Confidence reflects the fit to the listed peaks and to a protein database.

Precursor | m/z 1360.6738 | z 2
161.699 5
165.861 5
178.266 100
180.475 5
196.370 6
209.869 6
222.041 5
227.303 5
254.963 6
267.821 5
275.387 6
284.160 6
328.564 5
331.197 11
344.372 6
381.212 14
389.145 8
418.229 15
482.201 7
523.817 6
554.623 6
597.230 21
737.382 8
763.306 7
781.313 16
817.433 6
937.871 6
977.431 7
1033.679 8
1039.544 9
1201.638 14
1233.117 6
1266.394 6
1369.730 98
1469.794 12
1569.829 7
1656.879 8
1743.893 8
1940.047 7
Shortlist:
1) (-17.03)-QPSWDPSPVSSTVPAPSSLSAAAVSPSK [90%]
PTMs: cyclisation to pyroglutamate on the N-terminus; Elemental formula: C120H186N30O42; Calculated mass: 2719.3341 Da; Precursor error: -0.4 ppm; Matched intensity: 53%; Backbone bonds with an ion: 11 of 27; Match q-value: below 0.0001; From protein: Reticulon (RTN4, A0A096N0R3); Protein positions: 106-133; Neutral mass: 2719.333 Da
Fragment assignments:
161.699 5 n/a
165.861 5 n/a
178.266 100 n/a
180.475 5 n/a
196.370 6 n/a
209.869 6 n/a
222.041 5 n/a
227.303 5 n/a
254.963 6 n/a
267.821 5 n/a
275.387 6 n/a
284.160 6 int(SPV)
328.564 5 n/a
331.197 11 y3
344.372 6 n/a
381.212 14 int(PSPV)
389.145 8 int(SWD)
418.229 15 y4
482.201 7 b4
523.817 6 n/a
554.623 6 n/a
597.230 21 b5
737.382 8 n/a
763.306 7 b7-H2O
781.313 16 b7
817.433 6 y9
937.871 6 n/a
977.431 7 b9
1033.679 8 n/a
1039.544 9 n/a
1201.638 14 y13
1233.117 6 n/a
1266.394 6 n/a
1369.730 98 y15
1469.794 12 n/a
1569.829 7 y17
1656.879 8 y18
1743.893 8 y19
1940.047 7 y21

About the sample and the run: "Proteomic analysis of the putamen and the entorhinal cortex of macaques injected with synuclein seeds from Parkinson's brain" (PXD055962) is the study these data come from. Recorded for this sample: organism: Papio (baboon). Digestion: trypsin. The fragmentation method was HCD, and the measurements were made on Orbitrap Fusion Lumos.